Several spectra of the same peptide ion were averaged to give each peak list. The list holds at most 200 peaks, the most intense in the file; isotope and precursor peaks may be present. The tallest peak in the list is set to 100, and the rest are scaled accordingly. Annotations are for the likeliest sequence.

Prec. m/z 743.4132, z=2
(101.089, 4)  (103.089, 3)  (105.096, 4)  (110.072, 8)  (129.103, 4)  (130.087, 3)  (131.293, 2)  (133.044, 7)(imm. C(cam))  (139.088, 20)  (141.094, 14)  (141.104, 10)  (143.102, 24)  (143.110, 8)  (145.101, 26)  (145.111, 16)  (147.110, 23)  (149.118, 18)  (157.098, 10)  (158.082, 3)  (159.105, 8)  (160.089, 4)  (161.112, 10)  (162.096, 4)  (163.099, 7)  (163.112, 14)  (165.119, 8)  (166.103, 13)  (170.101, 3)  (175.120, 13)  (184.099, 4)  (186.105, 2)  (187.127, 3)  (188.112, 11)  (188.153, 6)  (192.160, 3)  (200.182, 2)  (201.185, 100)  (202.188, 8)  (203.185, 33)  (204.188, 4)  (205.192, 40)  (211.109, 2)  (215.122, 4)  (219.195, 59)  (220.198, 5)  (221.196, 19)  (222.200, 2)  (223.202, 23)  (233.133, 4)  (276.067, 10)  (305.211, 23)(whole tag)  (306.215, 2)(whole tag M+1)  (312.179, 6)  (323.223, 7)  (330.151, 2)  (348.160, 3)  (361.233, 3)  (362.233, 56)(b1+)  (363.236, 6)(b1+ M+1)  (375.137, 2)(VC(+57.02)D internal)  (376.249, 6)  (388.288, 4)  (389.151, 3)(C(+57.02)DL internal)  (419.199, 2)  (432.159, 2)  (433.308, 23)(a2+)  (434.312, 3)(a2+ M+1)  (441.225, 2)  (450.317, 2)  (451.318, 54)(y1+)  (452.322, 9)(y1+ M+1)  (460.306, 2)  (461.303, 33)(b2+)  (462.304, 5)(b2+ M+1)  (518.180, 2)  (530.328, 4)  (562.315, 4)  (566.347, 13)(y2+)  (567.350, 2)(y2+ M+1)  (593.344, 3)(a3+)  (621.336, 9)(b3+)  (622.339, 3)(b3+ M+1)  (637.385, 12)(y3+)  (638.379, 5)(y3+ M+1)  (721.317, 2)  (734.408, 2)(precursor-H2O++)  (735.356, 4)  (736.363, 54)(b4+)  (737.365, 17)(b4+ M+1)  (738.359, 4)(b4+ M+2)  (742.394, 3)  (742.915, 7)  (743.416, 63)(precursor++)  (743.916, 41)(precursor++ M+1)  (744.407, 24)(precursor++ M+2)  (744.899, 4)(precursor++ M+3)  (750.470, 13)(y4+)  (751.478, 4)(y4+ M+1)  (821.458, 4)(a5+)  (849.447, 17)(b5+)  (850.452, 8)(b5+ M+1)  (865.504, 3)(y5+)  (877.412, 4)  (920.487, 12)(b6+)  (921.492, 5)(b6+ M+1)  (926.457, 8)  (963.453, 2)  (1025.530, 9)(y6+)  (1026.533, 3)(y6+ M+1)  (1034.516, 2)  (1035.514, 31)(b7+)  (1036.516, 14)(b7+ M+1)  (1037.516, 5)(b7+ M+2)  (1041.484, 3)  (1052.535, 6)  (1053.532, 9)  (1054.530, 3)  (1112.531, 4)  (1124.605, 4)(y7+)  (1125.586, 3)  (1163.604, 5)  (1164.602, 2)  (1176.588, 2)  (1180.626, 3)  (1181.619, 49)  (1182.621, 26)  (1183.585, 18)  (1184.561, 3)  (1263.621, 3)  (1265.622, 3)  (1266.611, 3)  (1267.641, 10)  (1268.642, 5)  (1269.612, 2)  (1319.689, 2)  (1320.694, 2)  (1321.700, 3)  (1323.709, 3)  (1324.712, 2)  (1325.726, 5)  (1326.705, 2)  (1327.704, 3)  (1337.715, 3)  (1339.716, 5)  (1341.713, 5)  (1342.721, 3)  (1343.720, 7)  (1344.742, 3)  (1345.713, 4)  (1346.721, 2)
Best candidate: (+304.21)-GVC(+57.02)DLADK(+304.21)
Probability: 99%
Modifications: an iTRAQ 8-plex tag on the N-terminus, carbamidomethylation on C3 and an iTRAQ 8-plex tag on K8 | Formula: C49[13C]14H108N16[15N]2O20S | Residues the ladder does not order: none

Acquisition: The sample analysed here came from Escherichia coli. Fragmentation type: HCD.